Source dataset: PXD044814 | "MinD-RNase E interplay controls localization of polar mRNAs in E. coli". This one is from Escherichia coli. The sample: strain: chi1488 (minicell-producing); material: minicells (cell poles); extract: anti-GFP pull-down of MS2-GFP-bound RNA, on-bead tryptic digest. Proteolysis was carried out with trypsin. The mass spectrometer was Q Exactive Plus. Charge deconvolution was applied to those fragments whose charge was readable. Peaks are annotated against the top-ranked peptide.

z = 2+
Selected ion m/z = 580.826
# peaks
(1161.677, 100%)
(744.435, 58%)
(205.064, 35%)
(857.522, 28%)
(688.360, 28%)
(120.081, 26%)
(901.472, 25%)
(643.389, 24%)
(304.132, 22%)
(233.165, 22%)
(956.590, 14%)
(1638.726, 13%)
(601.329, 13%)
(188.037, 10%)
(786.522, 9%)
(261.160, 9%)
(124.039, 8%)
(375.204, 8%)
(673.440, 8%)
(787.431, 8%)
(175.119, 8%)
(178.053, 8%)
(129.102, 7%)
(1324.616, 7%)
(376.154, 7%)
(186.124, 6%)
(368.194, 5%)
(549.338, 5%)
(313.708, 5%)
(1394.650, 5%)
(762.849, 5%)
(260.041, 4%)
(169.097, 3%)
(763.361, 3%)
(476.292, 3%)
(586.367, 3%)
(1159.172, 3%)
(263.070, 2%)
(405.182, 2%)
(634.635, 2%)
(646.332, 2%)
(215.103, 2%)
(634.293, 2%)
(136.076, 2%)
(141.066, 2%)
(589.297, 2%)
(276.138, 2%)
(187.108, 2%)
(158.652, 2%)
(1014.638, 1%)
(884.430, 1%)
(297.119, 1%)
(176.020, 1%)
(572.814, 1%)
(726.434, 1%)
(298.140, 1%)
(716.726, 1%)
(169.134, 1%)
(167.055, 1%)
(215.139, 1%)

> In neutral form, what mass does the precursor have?
1159.637 Da. Working: subtract the proton mass 1.00728 from the m/z, then multiply by 2.

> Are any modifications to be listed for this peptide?
Yes. To report: oxidation on M2.

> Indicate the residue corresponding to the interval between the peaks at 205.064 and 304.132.
Here the gap is 99.068, a match for valine (V) with its residue mass of 99.068.

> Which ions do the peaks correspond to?
b(2)-CH4SO 141.066, y(1) 175.119, b(2) 205.064, a(3) 276.138, b(3) 304.132, y(6) 586.367, y(7) 643.389, y(8) 744.435, y(9) 857.522, y(10) 956.590

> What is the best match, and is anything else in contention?
#1 GM[+15.9949]VLTGGGALLR - 0.99

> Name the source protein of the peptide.
Cell shape-determining protein MreB (mreB, P0A9X4), residues 290 to 301.